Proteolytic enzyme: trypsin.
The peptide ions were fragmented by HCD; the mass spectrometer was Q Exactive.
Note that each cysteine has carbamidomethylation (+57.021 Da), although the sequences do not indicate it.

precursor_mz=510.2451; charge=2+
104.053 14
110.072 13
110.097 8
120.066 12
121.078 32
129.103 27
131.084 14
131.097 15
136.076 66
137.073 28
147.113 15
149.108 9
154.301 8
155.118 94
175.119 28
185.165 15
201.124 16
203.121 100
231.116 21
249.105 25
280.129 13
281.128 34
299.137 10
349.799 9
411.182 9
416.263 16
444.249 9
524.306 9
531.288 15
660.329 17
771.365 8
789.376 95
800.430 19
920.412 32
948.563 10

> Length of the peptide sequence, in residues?
It contains 8 residues.

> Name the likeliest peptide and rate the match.
VMEEDLQR, 0.99

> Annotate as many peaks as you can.
y(1) = 175.119, y(3) = 416.263, y(4) = 531.288, y(5) = 660.329, y(6) = 789.376, y(7) = 920.412, b(2) = 231.116, y(6)-H2O = 771.365, a(2) = 203.121, imm(M) = 104.053

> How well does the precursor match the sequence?
We calculate m/z 510.2449, so the error is +0.3 ppm.

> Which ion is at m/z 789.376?
The ion y(6) gives the peak at m/z 789.376; it corresponds to the last 6 residues (EEDLQR), charge 1+.

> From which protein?
T-complex protein 1 subunit eta (LOC112286941, A9RUB6), residues 312 to 319 (other genes whose proteins hold it: 1).